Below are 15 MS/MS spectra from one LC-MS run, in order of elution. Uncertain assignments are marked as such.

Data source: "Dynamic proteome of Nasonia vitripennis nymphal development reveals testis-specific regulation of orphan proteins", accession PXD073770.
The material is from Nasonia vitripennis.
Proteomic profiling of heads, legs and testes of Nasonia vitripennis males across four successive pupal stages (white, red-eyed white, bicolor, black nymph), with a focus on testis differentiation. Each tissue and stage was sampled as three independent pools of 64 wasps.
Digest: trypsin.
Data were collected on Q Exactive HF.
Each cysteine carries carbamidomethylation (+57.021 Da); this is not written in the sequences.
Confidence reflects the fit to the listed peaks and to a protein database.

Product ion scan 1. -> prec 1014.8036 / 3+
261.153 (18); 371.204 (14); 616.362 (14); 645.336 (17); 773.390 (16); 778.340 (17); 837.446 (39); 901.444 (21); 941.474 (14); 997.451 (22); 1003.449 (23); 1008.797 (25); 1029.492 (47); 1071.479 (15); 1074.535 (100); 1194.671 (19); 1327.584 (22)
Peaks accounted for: 1029.49 y8+, 1008.80 precursor-NH3+++, 901.44 y7+, 261.15 y2+, 645.34 y5+, 778.34 b14++, 773.39 y6+, 941.47 b8+, 371.20 y3-H2O+
Rank 1: SLDDRPKENGQAEDSNQQQQQQQQNK with an M+1 precursor 0.60; or SLDDRPKENGQAEDSN(deam)QQQQQQQQNK 0.10; or SLDDRPKEN(deam)GQAEDSNQQQQQQQQNK 0.10; or something unlisted 0.20
Either deamidation, or the instrument picked a heavier isotope.

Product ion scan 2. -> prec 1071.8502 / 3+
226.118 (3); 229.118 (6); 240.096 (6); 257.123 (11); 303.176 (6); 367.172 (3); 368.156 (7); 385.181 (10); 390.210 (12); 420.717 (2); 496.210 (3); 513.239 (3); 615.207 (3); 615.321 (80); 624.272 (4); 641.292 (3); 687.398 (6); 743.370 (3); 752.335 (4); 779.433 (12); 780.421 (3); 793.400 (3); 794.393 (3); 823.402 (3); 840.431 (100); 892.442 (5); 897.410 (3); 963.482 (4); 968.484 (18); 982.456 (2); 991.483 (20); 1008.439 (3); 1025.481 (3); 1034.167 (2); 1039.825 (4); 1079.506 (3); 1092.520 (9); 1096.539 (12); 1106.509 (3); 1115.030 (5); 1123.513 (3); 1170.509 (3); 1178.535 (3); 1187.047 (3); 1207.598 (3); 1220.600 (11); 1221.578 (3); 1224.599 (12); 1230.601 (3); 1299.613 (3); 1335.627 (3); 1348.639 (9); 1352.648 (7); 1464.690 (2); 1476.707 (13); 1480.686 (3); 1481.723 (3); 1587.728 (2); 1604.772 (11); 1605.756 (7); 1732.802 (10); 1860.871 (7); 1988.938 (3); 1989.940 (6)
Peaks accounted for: 840.43 y7+, 615.32 y5+, 968.48 y8+, 1476.71 b13+, 1224.60 y10+, 390.21 y3+, 1096.54 y9+, 257.12 QQ internal, 1604.77 b14+, 1220.60 b11+, 1732.80 b15+, 385.18 QQQ internal, 1348.64 b12+, 1092.52 b10+, 1352.65 y11+, 1860.87 b16+, 303.18 y2+, 229.12 b2+, 1989.94 b17+ 13C, 892.44 b8+, 963.48 b9+, 1187.05 b20++, 513.24 QQQQ internal, 1988.94 b17+, 743.37 y6+, 1335.63 y11-NH3+, 226.12 QP internal, 1480.69 y12+, 1178.54 b20-NH3++, 1079.51 y9-NH3+, 823.40 y7-NH3+, 1207.60 y10-NH3+, 1299.61 b22++, 420.72 y7++, 1587.73 b14-NH3+
Rank 1: VEITPHSQAEQQQQQQQQQQPQPQSQR with an M+1 precursor 0.95

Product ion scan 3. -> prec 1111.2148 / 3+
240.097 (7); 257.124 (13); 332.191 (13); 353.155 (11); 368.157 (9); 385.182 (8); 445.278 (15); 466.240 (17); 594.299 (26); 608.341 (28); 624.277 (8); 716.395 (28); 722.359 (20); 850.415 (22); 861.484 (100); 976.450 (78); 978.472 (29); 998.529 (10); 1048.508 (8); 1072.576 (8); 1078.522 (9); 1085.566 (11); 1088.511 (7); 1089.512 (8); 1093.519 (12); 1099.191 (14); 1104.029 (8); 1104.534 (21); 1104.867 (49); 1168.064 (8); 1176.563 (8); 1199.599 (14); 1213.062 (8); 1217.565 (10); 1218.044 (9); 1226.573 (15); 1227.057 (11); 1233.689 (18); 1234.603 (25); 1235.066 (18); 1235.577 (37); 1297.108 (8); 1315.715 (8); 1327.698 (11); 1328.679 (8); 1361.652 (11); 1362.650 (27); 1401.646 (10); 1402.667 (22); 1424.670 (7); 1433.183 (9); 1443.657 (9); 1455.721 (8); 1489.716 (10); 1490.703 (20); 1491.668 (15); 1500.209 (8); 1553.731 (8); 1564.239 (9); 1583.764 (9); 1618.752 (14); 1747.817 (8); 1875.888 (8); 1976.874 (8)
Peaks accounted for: 861.48 y8+, 1104.87 precursor-NH3+++, 1235.58 b20++ 13C, 978.47 b8+, 608.34 y5+, 1362.65 b11+, 594.30 b5+, 1234.60 b10+, 850.42 b7+, 1104.53 precursor-H2O+++, 1490.70 b12+, 722.36 b6+, 1235.07 b20++, 466.24 b4+, 445.28 y4+, 1226.57 b20-NH3++, 1618.75 b13+, 1199.60 y11+, 332.19 y3+, 257.12 QQ internal, 1085.57 y10+, 353.16 b3+, 1361.65 b23++, 1327.70 y12+, 998.53 y9+, 1217.57 b10-NH3+, 1583.76 y14+, 1176.56 y20++, 1455.72 y13+, 1048.51 y18++, 1104.03 y19-NH3++, 1168.06 y20-NH3++, 1089.51 b9-NH3+, 385.18 QQQ internal, 1088.51 b9-H2O+
Rank 1: HSQLQQQQQQQQQQQQQNSHPGVYLQGK with an M+2 precursor 0.75; or HSQLQQQQQQQQQQ(deam)QQQNSHPGVYLQGK with an M+1 precursor 0.15
Either deamidation, or the instrument picked a heavier isotope.

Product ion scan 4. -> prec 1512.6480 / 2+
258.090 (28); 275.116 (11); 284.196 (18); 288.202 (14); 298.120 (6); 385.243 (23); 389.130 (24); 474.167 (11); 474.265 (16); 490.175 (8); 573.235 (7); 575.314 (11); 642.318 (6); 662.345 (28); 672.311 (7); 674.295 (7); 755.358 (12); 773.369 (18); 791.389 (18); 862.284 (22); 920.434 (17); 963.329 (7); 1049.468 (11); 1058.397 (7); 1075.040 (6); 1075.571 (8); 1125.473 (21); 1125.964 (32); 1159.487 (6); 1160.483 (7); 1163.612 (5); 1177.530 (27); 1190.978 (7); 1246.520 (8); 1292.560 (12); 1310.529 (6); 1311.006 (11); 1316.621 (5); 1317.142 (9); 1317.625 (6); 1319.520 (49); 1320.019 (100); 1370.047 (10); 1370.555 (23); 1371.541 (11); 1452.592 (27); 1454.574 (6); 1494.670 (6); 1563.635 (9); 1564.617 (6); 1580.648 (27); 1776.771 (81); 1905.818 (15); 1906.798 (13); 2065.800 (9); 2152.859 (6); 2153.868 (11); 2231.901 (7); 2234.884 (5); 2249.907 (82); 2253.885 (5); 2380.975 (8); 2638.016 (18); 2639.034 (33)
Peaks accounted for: 1320.02 y22++ 13C, 2249.91 y19+, 1776.77 y15+, 1319.52 y22++, 2639.03 y22+ 13C, 662.35 y6+, 258.09 PC internal, 1452.59 y12+, 1580.65 y13+, 1177.53 y10+, 389.13 PCM internal, 1370.56 y23++ 13C, 385.24 b4+, 1125.47 y19++, 284.20 b3+, 2638.02 y22+, 773.37 b7+, 791.39 y7+, 920.43 y8+, 474.27 y4+, 1905.82 y16+, 288.20 y2+, 755.36 b7-H2O+, 1292.56 y11+, 1311.01 y22-NH3++, 575.31 y5+, 474.17 PSCE internal, 1049.47 y9+, 2153.87 y18+ 13C, 1370.05 y23++, 1563.64 y13-NH3+, 2380.98 y20+, 490.18 TPCM internal, 1246.52 b11+, 1190.98 y20++, 2231.90 b19+, 642.32 b6+, 2152.86 y18+, 1310.53 y22-H2O++
Rank 1: ALVTPCMPSCEPVQCDQEEESTGELR with an M+2 precursor 0.99

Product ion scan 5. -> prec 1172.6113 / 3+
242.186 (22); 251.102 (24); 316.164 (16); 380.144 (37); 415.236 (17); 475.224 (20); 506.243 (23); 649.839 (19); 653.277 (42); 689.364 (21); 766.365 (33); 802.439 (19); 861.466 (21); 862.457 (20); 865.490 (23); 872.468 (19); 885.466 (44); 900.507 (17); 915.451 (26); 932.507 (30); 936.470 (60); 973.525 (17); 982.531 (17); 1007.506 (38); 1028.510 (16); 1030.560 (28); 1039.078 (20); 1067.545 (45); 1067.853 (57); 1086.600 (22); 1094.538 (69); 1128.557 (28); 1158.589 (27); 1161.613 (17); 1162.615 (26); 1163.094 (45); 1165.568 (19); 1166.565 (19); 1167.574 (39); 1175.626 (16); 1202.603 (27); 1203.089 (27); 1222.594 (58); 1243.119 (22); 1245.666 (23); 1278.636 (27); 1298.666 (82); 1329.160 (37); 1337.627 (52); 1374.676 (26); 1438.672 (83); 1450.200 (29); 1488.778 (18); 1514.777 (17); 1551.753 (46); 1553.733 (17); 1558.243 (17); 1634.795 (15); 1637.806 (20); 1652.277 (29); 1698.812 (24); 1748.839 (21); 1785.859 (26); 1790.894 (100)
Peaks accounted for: 1438.67 y14+, 1094.54 y10+, 936.47 y8+, 1222.59 y12+, 1337.63 y13+, 1551.75 y15+, 653.28 y5+, 1007.51 y9+, 766.37 y6+, 1030.56 b20-NH3++, 1374.68 y14-CH4SO+, 1785.86 y17+, 1698.81 y16+, 865.49 b17++, 506.24 y4+, 1245.67 b25-H2O++, 242.19 b2+, 1039.08 b20++, 1166.57 y11+ 13C, 872.47 y8-CH4SO+, 1165.57 y11+, 973.53 b19-H2O++, 982.53 b19++, 415.24 PAFV internal, 316.16 PAF internal, 1175.63 b23++
Rank 1: LKPAFVKPYGTVTAANASFLTDGASAGLIM(ox)TEEK with an M+1 precursor 0.90

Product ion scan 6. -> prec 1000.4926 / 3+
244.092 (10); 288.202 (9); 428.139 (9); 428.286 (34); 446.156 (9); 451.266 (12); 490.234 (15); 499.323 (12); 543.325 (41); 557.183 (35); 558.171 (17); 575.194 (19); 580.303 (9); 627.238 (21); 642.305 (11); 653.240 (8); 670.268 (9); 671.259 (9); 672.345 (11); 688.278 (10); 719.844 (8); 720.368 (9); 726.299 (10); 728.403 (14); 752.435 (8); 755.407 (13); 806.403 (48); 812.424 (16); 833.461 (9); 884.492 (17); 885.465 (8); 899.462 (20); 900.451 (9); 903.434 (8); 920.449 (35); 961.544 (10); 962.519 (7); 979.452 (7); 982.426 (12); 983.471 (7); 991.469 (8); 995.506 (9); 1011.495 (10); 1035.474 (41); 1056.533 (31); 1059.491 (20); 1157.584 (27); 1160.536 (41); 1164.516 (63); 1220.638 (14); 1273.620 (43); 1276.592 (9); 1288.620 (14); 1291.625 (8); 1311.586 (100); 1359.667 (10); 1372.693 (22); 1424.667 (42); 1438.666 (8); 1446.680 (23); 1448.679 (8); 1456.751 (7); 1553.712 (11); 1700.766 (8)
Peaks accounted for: 428.29 b4+, 1056.53 y11+, 1157.58 y12+, 1446.68 y15+, 884.49 y9+, 728.40 y7+, 1288.62 y13+, 499.32 y5+, 1359.67 y14+, 961.54 b8+, 833.46 b7+, 1276.59 b24-H2O++, 1291.63 b11-H2O+, 719.84 b12++, 991.47 b18-NH3++, 1438.67 b12+
Rank 1: SKIVEYLQSM(ox)NEISAMTGDGVNDAPALK with an M+2 precursor 0.90

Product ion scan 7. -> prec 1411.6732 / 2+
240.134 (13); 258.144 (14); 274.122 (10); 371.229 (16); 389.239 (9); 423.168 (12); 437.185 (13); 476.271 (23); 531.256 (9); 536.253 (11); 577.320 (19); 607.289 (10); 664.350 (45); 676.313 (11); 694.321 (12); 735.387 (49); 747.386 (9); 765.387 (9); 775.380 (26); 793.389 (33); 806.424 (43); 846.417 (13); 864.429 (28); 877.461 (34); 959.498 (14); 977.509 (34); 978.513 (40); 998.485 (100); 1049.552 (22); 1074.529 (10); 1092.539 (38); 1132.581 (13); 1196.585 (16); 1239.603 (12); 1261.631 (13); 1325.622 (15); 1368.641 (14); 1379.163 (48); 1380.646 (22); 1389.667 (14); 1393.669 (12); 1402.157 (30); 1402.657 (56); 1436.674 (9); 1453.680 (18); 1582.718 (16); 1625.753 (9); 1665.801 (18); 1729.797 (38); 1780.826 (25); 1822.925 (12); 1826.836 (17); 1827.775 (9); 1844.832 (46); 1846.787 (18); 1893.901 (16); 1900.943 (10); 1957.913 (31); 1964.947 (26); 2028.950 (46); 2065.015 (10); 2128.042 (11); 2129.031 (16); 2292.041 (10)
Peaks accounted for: 1402.66 precursor-NH3++, 735.39 y7+, 1379.16 precursor-CH4SO++, 1844.83 y17+, 2028.95 y19+, 664.35 y6+, 806.42 y8+, 978.51 y10+, 1092.54 b9+, 1729.80 y16+, 977.51 b8+, 877.46 y9+, 793.39 b6+, 1957.91 y18+, 1402.16 precursor-H2O++, 864.43 b7+, 775.38 b6-H2O+, 1964.95 y19-CH4SO+, 1780.83 y17-CH4SO+, 476.27 y4+, 1049.55 y11+, 577.32 y5+, 1665.80 y16-CH4SO+, 1453.68 y14+, 1196.59 y12+, 371.23 b3+, 1582.72 y15+, 1893.90 y18-CH4SO+, 1325.62 y13+, 959.50 b8-H2O+, 258.14 b2+, 1368.64 b11+, 846.42 b7-H2O+, 1132.58 y12-CH4SO+, 437.19 LCY internal, 1261.63 y13-CH4SO+, 240.13 b2-H2O+, 694.32 b5+, 423.17 CYV internal, 1239.60 b10+, 676.31 b5-H2O+, 536.25 LCYV internal, 274.12 LC internal, 1074.53 b9-H2O+, 1827.78 y17-NH3+, 1625.75 b13+, 389.24 y3+, 1436.67 y14-NH3+, 531.26 b4+
Rank 1: EKLCYVALDFEQEM(ox)ATAAASTSLEK with an M+1 precursor 0.99

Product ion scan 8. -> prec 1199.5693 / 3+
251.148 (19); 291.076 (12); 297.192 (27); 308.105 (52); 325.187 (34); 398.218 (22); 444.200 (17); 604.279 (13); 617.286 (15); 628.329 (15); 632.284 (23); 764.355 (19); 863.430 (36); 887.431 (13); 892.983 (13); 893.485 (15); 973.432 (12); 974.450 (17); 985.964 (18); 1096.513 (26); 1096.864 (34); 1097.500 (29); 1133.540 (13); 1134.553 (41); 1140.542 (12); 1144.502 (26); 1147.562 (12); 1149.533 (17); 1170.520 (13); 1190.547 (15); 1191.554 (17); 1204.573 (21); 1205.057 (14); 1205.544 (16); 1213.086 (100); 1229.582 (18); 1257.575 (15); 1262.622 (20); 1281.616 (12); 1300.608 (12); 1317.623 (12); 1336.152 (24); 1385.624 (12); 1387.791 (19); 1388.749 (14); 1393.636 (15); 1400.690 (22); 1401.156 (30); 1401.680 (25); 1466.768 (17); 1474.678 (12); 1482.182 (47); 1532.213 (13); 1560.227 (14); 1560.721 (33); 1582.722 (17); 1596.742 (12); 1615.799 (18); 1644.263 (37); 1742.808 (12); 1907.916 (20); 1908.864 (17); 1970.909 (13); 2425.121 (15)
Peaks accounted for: 1213.09 y21++, 308.11 b2+, 1482.18 y25++, 1644.26 y29++, 325.19 PAGV internal, 1560.72 y27++ 13C, 1144.50 y9+, 1096.51 b20-H2O++, 1336.15 y23++, 632.28 b6+, 1400.69 y24++, 1204.57 y21-NH3++, 1262.62 y22++, 985.96 y17++, 444.20 y3+, 1257.58 y10+, 617.29 PAGVYE internal, 2425.12 y21+, 1560.23 y27++, 1170.52 b10+, 1970.91 y17+, 1385.62 y11+
Rank 1: FCPAGVYEFVPLEDGTGEKLQINAQNCIHCK with an M+2 precursor 0.90

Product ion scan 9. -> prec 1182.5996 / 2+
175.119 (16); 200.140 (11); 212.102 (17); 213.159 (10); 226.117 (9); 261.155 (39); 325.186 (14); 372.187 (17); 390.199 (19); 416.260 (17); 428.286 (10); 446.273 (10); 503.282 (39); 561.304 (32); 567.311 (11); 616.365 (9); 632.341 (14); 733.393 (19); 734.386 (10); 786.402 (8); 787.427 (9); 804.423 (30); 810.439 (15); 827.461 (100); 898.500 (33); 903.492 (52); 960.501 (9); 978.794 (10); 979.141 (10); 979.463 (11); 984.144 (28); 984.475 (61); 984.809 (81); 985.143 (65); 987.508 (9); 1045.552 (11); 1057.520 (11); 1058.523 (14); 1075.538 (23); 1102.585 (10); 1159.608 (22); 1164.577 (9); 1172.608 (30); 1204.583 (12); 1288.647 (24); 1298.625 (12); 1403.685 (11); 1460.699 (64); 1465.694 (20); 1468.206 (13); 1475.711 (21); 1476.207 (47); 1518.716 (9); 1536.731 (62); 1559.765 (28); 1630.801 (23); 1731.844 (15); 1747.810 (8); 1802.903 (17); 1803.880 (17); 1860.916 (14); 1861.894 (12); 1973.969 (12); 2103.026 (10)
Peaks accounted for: 827.46 y7+, 1460.70 y14+, 1536.73 b16+, 903.49 b9+, 503.28 y4+, 261.16 y2+, 898.50 y8+, 561.30 b5+, 804.42 b8+, 1559.77 y15+, 1288.65 y12+, 1075.54 b11+, 1630.80 y16+, 1159.61 y11+, 1465.69 b15+, 390.20 y3+, 733.39 b7+, 372.19 y3-H2O+, 212.10 PN internal, 1802.90 y18+, 1731.84 y17+, 810.44 y7-NH3+, 1058.52 b11-NH3+, 325.19 PNI internal, 632.34 b6+, 1860.92 b19+, 1204.58 b12+, 1973.97 b20+, 1045.55 y9+, 567.31 PNILE internal, 1057.52 b11-H2O+, 1403.69 y13+, 446.27 b4+, 1102.59 y10+, 2103.03 b21+, 960.50 b10+, 1518.72 b16-H2O+, 616.37 y5+, 987.51 b20++, 786.40 b8-H2O+, 1747.81 b18+
Rank 1: KFGLDATAVGDEGGFAPNILENK with an M+1 precursor 0.99

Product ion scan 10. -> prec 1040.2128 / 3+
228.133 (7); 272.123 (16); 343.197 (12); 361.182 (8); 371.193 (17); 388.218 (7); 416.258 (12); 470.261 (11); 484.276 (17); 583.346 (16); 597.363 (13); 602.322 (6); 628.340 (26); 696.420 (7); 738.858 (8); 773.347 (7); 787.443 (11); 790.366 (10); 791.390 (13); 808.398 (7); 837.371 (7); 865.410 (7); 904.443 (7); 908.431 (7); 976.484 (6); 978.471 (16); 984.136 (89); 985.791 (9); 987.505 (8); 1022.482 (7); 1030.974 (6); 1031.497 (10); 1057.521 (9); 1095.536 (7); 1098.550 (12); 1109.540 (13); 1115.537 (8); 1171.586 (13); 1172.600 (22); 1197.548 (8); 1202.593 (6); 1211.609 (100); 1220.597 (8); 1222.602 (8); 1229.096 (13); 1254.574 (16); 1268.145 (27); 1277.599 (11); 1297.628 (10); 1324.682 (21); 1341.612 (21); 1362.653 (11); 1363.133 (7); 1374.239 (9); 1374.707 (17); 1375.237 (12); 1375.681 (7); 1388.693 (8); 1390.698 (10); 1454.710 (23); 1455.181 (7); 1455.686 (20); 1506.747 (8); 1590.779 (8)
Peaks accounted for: 1211.61 y20++, 1268.15 y21++, 1324.68 y22++, 371.19 b4+, 583.35 b6+, 272.12 b3+, 1098.55 y18++, 343.20 a4+, 470.26 b5+, 1374.24 y23++, 1590.78 y12+, 696.42 b7+, 1202.59 y9-NH3+
Rank 1: VGDVVLLPEYGGTKVELEENKEFHLFR with an M+1 precursor 0.90

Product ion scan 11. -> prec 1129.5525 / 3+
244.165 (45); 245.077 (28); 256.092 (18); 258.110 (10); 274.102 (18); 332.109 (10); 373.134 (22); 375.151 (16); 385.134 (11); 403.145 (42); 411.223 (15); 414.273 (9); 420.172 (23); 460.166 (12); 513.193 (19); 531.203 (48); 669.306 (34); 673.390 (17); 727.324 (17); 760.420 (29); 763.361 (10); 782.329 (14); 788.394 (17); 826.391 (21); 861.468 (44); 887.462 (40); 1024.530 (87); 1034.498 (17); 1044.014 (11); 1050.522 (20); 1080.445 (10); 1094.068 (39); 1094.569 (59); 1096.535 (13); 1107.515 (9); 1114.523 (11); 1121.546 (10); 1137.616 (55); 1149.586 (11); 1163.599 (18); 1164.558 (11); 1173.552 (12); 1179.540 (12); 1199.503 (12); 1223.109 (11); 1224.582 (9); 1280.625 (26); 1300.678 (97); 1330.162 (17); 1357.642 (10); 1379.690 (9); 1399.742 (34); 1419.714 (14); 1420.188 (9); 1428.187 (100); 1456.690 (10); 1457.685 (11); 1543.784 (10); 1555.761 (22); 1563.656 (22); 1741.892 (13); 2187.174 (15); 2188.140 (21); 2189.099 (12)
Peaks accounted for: 1300.68 y12+, 1024.53 y10+, 1094.57 y20++ 13C, 1137.62 y11+, 531.20 b5+, 244.17 y2+, 861.47 y9+, 403.15 b4+, 1094.07 y20++, 669.31 PVVDEE internal, 1399.74 y13+, 760.42 y8+, 245.08 DE internal, 1280.63 y23++, 373.13 DEQ internal, 826.39 b8+, 513.19 b5-H2O+, 274.10 b3+, 256.09 b3-H2O+, 1330.16 y24++, 727.32 b7+, 673.39 y7+, 375.15 a4+, 411.22 PVVD internal, 1419.71 y26-NH3++, 1741.89 y16+, 460.17 SDEQ internal, 1199.50 b11+, 385.13 b4-H2O+, 1149.59 y21-H2O++, 1223.11 y22++, 332.11 SDE internal, 258.11 EQ internal, 1379.69 y25++, 414.27 y4+
Rank 1: ASDEQPVVDEEPGYKDNLVYIYTSGTTGLPK with an M+1 precursor 0.99

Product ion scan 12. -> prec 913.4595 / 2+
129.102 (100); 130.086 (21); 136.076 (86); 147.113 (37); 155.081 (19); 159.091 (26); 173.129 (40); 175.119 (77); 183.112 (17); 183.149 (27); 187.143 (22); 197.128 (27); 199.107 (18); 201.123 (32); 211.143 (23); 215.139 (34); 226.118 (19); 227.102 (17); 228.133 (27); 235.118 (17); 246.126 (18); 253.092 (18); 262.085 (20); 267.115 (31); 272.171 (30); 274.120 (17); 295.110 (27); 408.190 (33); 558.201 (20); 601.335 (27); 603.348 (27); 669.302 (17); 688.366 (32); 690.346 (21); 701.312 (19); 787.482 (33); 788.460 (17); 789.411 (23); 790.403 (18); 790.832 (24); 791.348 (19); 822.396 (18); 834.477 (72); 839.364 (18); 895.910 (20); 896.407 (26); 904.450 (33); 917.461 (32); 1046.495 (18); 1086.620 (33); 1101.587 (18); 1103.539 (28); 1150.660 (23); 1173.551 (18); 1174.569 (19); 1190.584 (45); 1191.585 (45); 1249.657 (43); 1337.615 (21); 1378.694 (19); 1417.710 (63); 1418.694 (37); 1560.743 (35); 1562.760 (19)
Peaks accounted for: 175.12 y1+, 1417.71 y13+, 1191.59 y10+ 13C, 1190.58 y10+, 408.19 b3+, 904.45 precursor-NH3++, 688.37 y6+, 917.46 y8+, 267.12 a2+, 1103.54 y9+, 295.11 b2+, 228.13 IGG internal, 601.34 y5+, 159.09 W immonium, 789.41 y7+, 1173.55 y10-NH3+
Rank 1: M(ox)FIGGLSWQTSPESLR with an M+1 precursor 0.99

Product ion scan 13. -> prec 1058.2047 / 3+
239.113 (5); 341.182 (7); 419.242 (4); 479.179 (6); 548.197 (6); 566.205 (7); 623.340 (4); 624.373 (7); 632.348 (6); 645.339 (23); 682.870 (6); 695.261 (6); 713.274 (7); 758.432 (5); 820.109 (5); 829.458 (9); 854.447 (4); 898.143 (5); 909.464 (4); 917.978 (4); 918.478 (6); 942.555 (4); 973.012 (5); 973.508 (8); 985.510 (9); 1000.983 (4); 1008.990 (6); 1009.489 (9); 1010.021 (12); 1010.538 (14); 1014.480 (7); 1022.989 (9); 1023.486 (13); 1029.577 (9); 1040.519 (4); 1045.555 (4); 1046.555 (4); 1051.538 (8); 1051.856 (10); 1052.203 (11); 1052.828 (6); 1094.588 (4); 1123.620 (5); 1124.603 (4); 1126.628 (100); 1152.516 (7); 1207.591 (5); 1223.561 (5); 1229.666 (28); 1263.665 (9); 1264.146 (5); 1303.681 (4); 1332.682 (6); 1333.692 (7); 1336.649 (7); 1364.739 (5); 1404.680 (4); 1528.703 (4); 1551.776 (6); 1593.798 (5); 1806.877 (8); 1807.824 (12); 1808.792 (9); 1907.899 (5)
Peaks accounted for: 1126.63 y10+, 1229.67 y22++, 645.34 y5+, 1023.49 b18++ 13C, 1010.02 y18++, 1051.86 precursor-NH3+++, 1263.67 y11+, 985.51 y26+++, 829.46 y7+, 1022.99 b18++, 1029.58 y9+, 1051.54 precursor-H2O+++, 1806.88 b16+, 713.27 b6+, 624.37 PDKVAI internal, 1336.65 b12+, 566.21 b5+, 341.18 PDK internal, 1152.52 b10+, 1014.48 b18-NH3++, 695.26 b6-H2O+, 479.18 b4+, 918.48 y16++ 13C, 632.35 y11++, 548.20 b5-H2O+, 682.87 y12++, 1223.56 b11+, 758.43 y6+, 1123.62 y20++, 1364.74 y12+, 239.11 TH internal, 1907.90 b17+, 1593.80 y14+, 917.98 y16++, 419.24 y3+, 942.56 y8+, 623.34 y11-H2O++, 909.46 y16-NH3++
Rank 1: TDFDSFPDKVAIQLNDTHPSLAIPELMR with an M+2 precursor 0.99

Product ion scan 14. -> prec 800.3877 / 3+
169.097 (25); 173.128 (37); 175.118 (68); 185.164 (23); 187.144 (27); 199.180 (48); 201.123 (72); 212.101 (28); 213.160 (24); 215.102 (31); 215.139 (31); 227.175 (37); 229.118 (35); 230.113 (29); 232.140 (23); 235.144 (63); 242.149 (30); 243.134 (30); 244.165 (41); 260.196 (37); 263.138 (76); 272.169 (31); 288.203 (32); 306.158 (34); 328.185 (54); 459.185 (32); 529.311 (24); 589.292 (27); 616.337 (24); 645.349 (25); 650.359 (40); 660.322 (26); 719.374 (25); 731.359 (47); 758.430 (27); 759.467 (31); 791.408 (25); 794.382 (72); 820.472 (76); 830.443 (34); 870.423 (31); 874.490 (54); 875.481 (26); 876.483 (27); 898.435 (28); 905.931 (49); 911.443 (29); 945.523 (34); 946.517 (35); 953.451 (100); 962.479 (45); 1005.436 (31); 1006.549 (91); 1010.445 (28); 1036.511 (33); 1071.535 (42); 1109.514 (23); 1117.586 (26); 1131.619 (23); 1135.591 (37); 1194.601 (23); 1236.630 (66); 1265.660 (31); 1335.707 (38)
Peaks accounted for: 794.38 precursor-H2O+++, 874.49 y8+, 905.93 y17++, 962.48 y18++, 1071.54 y20++, 260.20 y2+, 459.19 b4-NH3+, 759.47 y7+, 870.42 y16++, 230.11 a2+, 187.14 y3++, 589.29 b5+, 1194.60 y11-NH3+
Rank 1: QEAFLANEDLGDSLDSVEALIK plus a sodium ion in place of a proton (+21.982 Da), site not determined 0.40; or something unlisted 0.60

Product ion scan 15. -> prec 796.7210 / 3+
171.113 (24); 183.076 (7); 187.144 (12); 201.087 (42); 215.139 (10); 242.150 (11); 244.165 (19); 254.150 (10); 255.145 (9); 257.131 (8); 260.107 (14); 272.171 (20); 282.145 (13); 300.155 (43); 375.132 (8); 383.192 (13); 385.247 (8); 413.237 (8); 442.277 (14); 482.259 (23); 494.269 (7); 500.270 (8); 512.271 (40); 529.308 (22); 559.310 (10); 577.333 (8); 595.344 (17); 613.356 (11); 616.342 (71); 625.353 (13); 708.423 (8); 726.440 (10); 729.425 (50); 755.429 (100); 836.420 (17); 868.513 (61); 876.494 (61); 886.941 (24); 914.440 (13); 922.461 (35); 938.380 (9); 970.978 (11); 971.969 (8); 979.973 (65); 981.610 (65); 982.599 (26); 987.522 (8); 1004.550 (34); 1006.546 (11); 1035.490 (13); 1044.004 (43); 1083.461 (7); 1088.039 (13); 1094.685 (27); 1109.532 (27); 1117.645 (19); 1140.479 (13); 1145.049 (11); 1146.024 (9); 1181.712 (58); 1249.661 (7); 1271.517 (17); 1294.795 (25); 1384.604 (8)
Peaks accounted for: no assignments
Rank 1: no confident match